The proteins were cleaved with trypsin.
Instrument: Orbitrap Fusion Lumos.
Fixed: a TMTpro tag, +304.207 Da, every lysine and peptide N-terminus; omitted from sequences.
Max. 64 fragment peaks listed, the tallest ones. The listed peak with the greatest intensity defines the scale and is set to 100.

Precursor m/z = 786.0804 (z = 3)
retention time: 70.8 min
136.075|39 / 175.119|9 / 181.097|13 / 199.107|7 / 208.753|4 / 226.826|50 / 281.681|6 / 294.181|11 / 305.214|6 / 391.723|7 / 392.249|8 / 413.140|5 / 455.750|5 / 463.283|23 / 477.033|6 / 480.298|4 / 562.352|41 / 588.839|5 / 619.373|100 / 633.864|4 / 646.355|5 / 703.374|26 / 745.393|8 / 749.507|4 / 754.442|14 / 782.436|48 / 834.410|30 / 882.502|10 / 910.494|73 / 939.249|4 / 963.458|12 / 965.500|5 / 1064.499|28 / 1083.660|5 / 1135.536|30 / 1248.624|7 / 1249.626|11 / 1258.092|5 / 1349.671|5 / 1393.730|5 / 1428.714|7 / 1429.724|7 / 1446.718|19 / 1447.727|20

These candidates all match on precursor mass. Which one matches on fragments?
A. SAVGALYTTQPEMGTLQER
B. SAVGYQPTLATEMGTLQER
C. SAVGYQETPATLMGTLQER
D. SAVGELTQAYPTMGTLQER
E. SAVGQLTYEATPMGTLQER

B, i.e. SAVGYQPTLATEMGTLQER. Matched fragment ions of the b and y series: 9 for A, 16 for B, 11 for C, 8 for D and 8 for E.

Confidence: 90%
Annotated peaks: Y immonium = 136.08, y1 = 175.12, internal-PT-H2O = 181.10, internal-PT = 199.11, intact tag = 305.21, b1 = 392.25, b2 = 463.28, b3 = 562.35, b4 = 619.37, y5 = 646.36, y6 = 703.37, a5 = 754.44, b5 = 782.44, y7 = 834.41, a6 = 882.50, b6 = 910.49, y8 = 963.46, y9 = 1064.50, y10 = 1135.54, y11 = 1248.62, y12 = 1349.67, y13-H2O = 1428.71, y13-H2O isotope = 1429.72, y13 = 1446.72, y13 isotope = 1447.73